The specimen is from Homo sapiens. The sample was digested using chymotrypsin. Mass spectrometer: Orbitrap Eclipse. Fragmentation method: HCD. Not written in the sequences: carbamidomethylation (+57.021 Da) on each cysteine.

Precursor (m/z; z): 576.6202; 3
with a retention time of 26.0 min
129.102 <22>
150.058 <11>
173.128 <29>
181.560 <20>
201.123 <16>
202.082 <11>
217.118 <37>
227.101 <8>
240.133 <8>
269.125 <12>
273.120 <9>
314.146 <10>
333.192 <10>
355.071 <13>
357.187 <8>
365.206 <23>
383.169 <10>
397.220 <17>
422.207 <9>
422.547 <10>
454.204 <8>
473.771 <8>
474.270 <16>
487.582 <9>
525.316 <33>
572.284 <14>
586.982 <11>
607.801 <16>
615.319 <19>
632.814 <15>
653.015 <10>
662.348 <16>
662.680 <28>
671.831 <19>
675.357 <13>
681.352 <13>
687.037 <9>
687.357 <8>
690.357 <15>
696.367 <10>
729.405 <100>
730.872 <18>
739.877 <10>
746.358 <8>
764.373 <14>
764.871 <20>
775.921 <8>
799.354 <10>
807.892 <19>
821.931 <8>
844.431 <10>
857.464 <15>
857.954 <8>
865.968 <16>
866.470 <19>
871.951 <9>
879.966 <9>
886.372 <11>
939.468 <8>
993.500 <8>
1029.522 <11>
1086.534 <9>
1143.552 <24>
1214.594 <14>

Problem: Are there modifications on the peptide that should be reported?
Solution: The answer is no.

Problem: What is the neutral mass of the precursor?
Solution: The m/z less the proton mass (1.00728), all multiplied by 3, is 1726.839 Da.

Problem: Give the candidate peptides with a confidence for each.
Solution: LSGGAGAAGGGGADPGNKKW (near certain)

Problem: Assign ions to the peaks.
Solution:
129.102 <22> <none>
150.058 <11> <none>
173.128 <29> <a2>
181.560 <20> <none>
201.123 <16> <b2>
202.082 <11> <SGG internal>
217.118 <37> <none>
227.101 <8> <none>
240.133 <8> <b3-H2O>
269.125 <12> <PGN internal>
273.120 <9> <SGGA internal>
314.146 <10> <none>
333.192 <10> <y2>
355.071 <13> <none>
357.187 <8> <none>
365.206 <23> <y6^2>
383.169 <10> <none>
397.220 <17> <PGNK internal>
422.207 <9> <none>
422.547 <10> <none>
454.204 <8> <none>
473.771 <8> <none>
474.270 <16> <none>
487.582 <9> <none>
525.316 <33> <PGNKK internal>
572.284 <14> <y12^2>
586.982 <11> <none>
607.801 <16> <y13^2>
615.319 <19> <y5-NH3>
632.814 <15> <none>
653.015 <10> <none>
662.348 <16> <none>
662.680 <28> <none>
671.831 <19> <y15^2>
675.357 <13> <none>
681.352 <13> <none>
687.037 <9> <none>
687.357 <8> <none>
690.357 <15> <none>
696.367 <10> <none>
729.405 <100> <y6>
730.872 <18> <none>
739.877 <10> <none>
746.358 <8> <none>
764.373 <14> <y18^2>
764.871 <20> <y18^2 13C>
775.921 <8> <none>
799.354 <10> <none>
807.892 <19> <y19^2>
821.931 <8> <none>
844.431 <10> <y7>
857.464 <15> <none>
857.954 <8> <none>
865.968 <16> <none>
866.470 <19> <none>
871.951 <9> <none>
879.966 <9> <none>
886.372 <11> <none>
939.468 <8> <none>
993.500 <8> <none>
1029.522 <11> <y10>
1086.534 <9> <y11>
1143.552 <24> <y12>
1214.594 <14> <y13>

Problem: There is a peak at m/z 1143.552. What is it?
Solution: m/z 1143.552 = y12; the last 12 residues (GGGGADPGNKKW), charge 1+.

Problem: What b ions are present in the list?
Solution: b2.

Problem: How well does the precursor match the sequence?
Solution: Theoretical m/z = 576.6202, thus error = 0.0 ppm.